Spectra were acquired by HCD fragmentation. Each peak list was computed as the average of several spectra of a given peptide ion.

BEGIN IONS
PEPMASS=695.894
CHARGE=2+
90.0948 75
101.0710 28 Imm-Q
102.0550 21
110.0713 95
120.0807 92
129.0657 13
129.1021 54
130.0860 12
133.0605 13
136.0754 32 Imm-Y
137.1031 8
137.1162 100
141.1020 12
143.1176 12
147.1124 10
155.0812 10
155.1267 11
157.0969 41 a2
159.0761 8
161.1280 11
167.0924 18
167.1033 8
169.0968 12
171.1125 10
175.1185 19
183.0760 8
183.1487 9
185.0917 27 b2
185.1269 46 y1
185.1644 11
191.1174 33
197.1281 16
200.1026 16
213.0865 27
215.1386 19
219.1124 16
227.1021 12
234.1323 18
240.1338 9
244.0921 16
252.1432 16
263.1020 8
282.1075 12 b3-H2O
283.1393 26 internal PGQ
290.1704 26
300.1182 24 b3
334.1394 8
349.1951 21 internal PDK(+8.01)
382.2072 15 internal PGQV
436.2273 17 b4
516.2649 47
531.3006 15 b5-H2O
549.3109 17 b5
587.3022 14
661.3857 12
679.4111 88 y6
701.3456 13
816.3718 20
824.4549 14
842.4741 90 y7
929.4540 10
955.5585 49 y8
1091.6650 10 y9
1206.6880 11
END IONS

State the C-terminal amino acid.
Residue: arginine (R).

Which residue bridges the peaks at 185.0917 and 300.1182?
Delta = 115.0265; match: aspartate (D) (residue mass 115.0269).

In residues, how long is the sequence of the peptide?
Residue count: 12.

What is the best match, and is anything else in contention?
SPDK(+8.01)IYPGQVLR(+10.01) (99%)

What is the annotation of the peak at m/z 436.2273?
Peak at m/z 436.2273, assigned b4: the first 4 residues (SPDK), charge 1+.